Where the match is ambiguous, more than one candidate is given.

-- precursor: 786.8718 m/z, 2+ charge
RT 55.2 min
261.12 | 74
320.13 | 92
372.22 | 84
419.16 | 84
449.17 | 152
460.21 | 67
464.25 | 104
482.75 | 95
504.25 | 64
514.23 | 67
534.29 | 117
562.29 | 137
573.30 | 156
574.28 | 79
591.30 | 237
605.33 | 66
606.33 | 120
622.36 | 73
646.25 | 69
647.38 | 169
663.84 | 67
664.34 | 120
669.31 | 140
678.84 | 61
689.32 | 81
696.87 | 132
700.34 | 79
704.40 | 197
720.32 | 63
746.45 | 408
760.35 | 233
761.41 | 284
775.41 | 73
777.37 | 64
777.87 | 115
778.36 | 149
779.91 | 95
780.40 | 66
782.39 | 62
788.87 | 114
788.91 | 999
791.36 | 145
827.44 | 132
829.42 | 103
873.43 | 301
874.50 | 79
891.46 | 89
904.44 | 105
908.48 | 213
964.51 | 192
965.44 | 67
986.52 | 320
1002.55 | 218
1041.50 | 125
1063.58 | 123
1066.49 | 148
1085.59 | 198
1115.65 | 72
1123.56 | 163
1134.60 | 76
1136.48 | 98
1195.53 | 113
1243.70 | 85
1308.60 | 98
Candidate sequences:
- MDATIHLAEEWEK, weak
- MDATLHLAEEWEK, weak
Mass alone cannot separate the I and L versions.
Neutral mass: 1571.729 Da
What each peak is, taking the likeliest candidate: 720.32 is y5 | 791.36 is y6 | 904.44 is y7 | 1041.50 is y8 | 663.84 is y11++ | 419.16 is b4 | 669.31 is b6 | 782.39 is b7 | 514.23 is b5-H2O | 777.87 is parent-H2O++ | 778.36 is parent-NH3++

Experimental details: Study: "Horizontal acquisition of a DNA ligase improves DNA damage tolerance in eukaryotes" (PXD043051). Sample: Adineta vaga. Recorded for this sample: material: whole animal soluble protein extract. Enzyme: trypsin. Acquired on timsTOF Pro.